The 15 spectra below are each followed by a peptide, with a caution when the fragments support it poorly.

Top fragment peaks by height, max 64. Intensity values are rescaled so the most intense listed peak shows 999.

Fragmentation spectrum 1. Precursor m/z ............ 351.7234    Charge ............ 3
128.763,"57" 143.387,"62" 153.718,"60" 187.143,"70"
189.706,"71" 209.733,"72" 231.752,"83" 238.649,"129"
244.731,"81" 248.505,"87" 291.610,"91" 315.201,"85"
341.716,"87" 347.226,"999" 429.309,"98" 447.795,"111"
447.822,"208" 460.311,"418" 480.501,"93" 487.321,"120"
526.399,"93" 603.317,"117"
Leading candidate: unassigned
Neutral mass: 1052.148 Da

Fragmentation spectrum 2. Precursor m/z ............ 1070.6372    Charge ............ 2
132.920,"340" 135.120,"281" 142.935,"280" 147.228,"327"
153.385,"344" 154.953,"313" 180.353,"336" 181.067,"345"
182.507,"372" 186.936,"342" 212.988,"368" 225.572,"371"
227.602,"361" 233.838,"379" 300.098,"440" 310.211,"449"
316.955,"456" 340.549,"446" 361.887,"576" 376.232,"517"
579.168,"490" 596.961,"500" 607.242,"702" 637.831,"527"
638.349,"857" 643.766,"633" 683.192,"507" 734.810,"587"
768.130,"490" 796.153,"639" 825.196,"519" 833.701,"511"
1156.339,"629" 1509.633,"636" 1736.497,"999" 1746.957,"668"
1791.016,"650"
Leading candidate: unidentified
Neutral mass: 2139.260 Da

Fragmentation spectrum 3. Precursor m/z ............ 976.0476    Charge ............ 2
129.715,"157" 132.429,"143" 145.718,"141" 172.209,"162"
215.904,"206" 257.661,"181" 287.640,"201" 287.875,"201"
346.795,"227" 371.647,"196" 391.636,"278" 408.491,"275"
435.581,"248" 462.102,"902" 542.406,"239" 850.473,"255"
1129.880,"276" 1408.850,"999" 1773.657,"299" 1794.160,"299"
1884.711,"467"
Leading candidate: unidentified
Neutral mass: 1950.081 Da

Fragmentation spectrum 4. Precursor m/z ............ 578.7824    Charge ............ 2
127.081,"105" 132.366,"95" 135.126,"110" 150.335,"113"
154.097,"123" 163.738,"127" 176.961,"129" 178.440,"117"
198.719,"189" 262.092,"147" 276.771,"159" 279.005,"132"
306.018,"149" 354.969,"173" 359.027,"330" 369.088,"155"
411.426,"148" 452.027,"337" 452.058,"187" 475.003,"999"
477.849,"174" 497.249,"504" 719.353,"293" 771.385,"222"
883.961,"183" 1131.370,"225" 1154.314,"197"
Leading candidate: NDRPRNNDR
Certainty: 60%
Other possibilities: something unlisted (40%)
Neutral mass: 1155.550 Da
Peak labels:
- 771.39: y6

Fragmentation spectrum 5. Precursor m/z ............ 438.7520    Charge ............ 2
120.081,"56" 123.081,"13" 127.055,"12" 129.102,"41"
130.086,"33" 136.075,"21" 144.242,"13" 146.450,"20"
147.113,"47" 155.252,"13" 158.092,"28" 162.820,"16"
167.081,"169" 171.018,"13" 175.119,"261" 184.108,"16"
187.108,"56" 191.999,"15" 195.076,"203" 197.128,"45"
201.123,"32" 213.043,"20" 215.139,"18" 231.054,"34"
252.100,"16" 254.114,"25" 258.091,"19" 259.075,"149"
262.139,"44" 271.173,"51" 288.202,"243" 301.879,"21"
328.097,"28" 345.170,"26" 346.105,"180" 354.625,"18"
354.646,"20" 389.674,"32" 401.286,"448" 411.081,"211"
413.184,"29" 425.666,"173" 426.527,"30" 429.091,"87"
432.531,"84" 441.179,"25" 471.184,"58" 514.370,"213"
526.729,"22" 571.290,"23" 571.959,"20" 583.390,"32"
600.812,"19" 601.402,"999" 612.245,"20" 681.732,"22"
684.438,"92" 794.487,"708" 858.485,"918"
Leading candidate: no confident match
Neutral mass: 875.489 Da

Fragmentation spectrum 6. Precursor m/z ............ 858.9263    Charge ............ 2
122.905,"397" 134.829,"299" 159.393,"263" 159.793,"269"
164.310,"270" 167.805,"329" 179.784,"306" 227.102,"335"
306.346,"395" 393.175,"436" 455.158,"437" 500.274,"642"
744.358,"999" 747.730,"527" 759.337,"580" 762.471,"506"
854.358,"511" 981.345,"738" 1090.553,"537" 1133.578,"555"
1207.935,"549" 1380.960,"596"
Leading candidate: none found
Neutral mass: 1715.838 Da

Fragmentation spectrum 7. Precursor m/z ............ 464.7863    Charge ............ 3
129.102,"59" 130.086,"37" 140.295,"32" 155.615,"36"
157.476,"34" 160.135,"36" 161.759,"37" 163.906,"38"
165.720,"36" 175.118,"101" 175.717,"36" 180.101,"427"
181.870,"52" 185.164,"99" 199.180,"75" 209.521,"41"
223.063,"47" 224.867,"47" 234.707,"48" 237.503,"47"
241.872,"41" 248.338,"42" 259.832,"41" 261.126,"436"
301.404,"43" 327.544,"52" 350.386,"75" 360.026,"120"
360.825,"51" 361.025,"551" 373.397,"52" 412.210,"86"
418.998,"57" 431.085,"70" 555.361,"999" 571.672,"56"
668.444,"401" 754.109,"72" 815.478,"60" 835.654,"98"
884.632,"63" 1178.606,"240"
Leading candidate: unidentified
Neutral mass: 1391.337 Da

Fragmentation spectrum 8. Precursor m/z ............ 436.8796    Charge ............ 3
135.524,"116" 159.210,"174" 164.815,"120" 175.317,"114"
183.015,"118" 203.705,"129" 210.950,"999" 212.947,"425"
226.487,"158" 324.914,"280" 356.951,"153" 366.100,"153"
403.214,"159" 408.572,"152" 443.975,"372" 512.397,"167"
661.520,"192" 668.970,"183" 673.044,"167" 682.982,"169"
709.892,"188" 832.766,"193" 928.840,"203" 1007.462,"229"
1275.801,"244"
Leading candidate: unknown
Neutral mass: 1307.617 Da

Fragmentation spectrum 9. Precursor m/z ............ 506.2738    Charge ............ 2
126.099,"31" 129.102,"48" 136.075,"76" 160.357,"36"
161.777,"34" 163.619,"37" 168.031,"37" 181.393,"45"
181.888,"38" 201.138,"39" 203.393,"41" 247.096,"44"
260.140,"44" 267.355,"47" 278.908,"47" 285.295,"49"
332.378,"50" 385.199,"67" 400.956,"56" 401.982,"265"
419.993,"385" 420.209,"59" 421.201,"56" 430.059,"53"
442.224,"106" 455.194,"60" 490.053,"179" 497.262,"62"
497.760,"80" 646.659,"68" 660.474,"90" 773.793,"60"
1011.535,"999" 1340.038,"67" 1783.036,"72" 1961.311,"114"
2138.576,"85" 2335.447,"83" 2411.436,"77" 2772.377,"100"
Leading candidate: no reliable match
Neutral mass: 1010.533 Da

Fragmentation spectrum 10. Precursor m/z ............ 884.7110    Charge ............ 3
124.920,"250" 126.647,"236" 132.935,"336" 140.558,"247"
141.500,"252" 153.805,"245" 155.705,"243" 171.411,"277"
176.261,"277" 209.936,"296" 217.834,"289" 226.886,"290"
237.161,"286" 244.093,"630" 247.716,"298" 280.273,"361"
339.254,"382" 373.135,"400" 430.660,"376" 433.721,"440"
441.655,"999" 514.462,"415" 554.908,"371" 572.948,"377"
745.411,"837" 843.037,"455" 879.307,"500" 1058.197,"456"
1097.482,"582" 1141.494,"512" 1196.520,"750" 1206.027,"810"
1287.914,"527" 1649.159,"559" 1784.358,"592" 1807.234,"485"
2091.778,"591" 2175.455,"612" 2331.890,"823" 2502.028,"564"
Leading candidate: DQESDTSNFHDSETNAELEVQEK
Certainty: 60%
Other possibilities: something unlisted (40%)
Neutral mass: 2651.111 Da
Peak labels:
- 745.41: y6
- 244.09: b2 +DQ
- 373.14: b3 +E
- 1196.52: y21-NH3++

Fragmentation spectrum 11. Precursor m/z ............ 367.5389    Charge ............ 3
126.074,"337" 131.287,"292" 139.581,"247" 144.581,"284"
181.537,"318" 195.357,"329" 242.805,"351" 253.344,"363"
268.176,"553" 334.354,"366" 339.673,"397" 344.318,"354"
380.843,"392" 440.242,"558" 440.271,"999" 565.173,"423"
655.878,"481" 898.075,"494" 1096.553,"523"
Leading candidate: no reliable match
Neutral mass: 1099.595 Da

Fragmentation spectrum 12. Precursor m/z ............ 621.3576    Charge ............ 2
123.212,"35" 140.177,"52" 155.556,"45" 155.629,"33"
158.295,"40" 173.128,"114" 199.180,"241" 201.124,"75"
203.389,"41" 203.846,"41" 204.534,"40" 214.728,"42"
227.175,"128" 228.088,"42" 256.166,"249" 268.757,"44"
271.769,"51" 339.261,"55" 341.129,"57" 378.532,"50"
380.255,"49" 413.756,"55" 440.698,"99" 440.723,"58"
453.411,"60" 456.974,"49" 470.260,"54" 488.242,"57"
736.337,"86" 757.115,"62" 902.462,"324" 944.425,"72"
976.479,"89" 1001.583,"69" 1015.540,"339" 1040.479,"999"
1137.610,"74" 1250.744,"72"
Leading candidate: unidentified
Neutral mass: 1240.701 Da

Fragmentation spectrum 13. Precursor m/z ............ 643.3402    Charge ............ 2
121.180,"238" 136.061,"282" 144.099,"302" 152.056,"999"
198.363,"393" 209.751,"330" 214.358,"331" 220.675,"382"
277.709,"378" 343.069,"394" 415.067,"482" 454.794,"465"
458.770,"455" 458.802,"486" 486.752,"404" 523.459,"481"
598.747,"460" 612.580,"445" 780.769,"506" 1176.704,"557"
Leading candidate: none found
Neutral mass: 1284.666 Da

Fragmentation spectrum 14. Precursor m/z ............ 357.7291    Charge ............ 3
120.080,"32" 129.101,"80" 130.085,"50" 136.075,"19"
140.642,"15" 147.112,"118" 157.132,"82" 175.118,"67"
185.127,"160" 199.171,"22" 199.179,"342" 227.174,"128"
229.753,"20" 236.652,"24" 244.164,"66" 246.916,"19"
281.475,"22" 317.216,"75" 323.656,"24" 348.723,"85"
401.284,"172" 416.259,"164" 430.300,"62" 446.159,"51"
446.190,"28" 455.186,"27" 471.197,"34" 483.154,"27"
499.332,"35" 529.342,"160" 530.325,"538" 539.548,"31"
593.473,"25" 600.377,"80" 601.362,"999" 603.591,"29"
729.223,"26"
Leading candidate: no peptide assigned
Neutral mass: 1070.165 Da

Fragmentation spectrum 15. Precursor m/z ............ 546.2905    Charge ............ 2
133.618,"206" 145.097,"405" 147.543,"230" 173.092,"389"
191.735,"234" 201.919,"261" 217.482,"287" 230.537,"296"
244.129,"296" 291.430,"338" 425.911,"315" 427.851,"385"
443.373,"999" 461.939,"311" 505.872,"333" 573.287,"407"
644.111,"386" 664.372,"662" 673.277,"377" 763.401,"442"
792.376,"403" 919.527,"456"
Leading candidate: not identified
Neutral mass: 1090.566 Da

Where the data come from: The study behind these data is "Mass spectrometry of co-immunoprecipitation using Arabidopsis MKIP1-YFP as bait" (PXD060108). Species: Arabidopsis thaliana. Soluble leaf proteins immunoprecipitated with anti-YFP µMACS beads; TCA precipitation, microwave trypsin digestion, optional Phoenix cleanup; nanoAcquity C18 90-min gradient, Q Exactive DDA top12 HCD; MaxQuant. Proteolysis was carried out with trypsin. Source instrument: Q Exactive. Note that fragments of known charge are reported as if singly charged.